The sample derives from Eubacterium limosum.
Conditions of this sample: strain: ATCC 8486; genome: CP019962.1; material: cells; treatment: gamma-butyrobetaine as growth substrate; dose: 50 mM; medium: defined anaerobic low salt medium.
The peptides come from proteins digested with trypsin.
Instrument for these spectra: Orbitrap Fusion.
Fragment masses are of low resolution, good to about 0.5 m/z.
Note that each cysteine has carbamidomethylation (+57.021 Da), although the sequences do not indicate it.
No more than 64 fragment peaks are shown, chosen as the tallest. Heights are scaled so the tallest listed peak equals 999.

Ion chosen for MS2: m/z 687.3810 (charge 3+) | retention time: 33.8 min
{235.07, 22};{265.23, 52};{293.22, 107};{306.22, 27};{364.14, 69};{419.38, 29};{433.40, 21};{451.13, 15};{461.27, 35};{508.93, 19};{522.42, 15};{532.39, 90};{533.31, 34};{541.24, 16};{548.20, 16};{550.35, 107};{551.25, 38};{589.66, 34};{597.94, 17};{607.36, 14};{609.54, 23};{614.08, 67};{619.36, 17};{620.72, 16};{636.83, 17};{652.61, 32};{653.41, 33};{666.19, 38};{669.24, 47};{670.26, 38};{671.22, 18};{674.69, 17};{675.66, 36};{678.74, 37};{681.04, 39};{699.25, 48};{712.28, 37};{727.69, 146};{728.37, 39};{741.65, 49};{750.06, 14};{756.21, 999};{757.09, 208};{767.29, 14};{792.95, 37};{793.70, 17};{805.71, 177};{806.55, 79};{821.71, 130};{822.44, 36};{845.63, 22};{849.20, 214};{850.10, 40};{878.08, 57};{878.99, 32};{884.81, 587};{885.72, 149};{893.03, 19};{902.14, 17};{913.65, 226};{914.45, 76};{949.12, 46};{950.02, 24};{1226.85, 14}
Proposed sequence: YEASVGGGIPIIGSLKEELK
Reliability: very high
Could also be: none
Modified residues: none
Precursor mass error: +0.5 ppm
Share of listed intensity explained: 62%
Neutral mass: 2059.121 Da
Residues the ladder does not order: Y1-E2, G7-I9, P10-K20
Annotation: 756.21 (y15^2+) | 884.81 (y18^2+) | 913.65 (b10-H2O) | 849.20 (y17^2+) | 805.71 (y16^2+) | 727.69 (y14^2+) | 550.35 (b5) | 293.22 (b2) | 532.39 (b5-H2O) | 364.14 (b3) | 614.08 (y11^2+) | 265.23 (a2) | 741.65 (y6-H2O) | 551.25 (b5 isotope) | 533.31 (b5-H2O isotope) | 1226.85 (y11)